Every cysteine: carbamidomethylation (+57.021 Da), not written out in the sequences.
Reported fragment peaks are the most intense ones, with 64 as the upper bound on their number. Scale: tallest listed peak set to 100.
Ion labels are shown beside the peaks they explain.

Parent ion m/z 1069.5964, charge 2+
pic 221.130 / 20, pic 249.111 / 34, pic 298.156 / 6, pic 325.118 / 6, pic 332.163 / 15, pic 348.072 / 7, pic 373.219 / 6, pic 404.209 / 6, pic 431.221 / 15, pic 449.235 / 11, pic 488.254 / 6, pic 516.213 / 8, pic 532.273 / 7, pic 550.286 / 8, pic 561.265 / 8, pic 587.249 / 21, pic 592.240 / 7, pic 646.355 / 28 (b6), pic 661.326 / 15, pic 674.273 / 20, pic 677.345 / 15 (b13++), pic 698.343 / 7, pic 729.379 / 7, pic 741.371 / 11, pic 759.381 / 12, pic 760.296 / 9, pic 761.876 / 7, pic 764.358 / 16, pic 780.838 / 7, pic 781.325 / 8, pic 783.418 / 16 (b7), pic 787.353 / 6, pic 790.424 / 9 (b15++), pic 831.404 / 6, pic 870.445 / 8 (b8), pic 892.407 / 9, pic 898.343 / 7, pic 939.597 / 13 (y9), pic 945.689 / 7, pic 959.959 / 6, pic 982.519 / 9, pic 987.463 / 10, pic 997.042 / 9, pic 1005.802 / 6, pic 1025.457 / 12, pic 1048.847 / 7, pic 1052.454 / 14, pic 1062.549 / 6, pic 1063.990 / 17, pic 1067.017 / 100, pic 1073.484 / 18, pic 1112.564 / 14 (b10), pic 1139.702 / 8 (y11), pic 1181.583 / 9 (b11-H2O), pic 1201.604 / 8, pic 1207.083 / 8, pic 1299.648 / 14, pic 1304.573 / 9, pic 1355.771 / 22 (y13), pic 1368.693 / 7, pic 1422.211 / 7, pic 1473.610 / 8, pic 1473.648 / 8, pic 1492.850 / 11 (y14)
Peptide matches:
- AAYQLVHSEISPGLLEAVIK	90%
Bonds covered: 8 of 19; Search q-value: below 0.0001; Stretches of unproven order: A1-V6, P12-G13, E16-K20

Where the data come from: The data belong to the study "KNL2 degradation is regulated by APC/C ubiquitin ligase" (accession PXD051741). Biological source: Arabidopsis thaliana. Recorded for this sample: extract: IgG bead affinity purification, in-gel tryptic digest. The digesting enzyme was trypsin. MS instrument: maXis.